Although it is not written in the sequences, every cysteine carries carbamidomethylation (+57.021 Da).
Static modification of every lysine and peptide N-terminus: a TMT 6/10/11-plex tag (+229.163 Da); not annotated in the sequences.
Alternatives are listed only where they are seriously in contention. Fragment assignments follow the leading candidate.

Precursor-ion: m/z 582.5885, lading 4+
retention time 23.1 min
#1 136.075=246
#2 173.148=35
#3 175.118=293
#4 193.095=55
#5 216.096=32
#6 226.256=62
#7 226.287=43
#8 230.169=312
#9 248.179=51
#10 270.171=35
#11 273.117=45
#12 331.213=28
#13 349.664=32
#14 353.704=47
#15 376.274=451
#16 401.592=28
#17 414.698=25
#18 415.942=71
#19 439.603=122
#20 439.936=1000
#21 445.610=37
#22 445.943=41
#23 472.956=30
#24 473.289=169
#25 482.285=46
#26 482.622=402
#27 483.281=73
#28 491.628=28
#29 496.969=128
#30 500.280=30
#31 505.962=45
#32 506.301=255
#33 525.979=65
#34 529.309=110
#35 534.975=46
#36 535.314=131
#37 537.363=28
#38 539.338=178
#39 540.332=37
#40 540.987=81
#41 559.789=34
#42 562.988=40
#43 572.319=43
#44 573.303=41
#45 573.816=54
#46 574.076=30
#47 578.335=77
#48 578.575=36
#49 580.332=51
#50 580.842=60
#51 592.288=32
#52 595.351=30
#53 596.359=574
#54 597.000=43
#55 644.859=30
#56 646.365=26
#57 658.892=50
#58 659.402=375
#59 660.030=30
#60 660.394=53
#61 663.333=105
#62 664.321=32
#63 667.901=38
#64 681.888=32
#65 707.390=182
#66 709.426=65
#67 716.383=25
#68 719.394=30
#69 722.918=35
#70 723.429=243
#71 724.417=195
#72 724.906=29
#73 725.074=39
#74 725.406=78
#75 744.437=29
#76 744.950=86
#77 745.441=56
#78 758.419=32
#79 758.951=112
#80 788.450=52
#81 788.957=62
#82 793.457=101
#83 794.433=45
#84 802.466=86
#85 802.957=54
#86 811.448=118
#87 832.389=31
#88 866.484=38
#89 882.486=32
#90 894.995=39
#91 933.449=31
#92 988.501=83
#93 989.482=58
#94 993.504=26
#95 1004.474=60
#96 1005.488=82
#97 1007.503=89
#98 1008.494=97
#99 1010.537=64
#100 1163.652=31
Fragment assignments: 376.274 -> y1 +K; 539.338 -> y2 +Y; 270.171 -> y2(2+); 596.359 -> y3 +G; 724.417 -> y4 +Q; 811.448 -> y5 +S; 882.486 -> y6 +A; 1010.537 -> y7 +Q; 537.363 -> b3(2+) +KKE; 401.592 -> b4(3+) +E; 659.402 -> b5(2+) +D; 439.936 -> b5(3+); 723.429 -> b6(2+) +Q; 482.622 -> b6(3+); 758.951 -> b7(2+) +A; 506.301 -> b7(3+); 802.466 -> b8(2+) +S; 535.314 -> b8(3+); 866.484 -> b9(2+) +Q; 894.995 -> b10(2+) +G; 597.000 -> b10(3+); 707.390 -> y4-17; 794.433 -> y5-17; 993.504 -> y7-17; 793.457 -> b8-18(2+); 578.335 -> p-17(4+); 216.096 -> internal SQ; 273.117 -> internal SQG; 136.075 -> Imm-Y; 230.169 -> intact tag
Proposed peptide: KKEEDQASQGYK, near certain, 99%
PTMs: only the fixed ones; Molecular formula: C91[13C]16H175N21[15N]4O31; Calculated mass: 2326.3304 Da; Error: -2.4 ppm; Backbone bonds with an ion: 9 of 11; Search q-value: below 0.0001; Source protein: Rho GTPase-activating protein 35 (ARHGAP35, Q9NRY4); Observed mass: 2326.325 Da; Stretches of unproven order: K1-E3

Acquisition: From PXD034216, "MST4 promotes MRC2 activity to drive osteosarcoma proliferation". The material is from Homo sapiens. Recorded for this sample: strain: SaOS-2; material: osteosarcoma cells; tmt mix: MST4 overexpression and empty vector control, three replicates each. The digestion used trypsin. Acquisition: HCD on Orbitrap Fusion.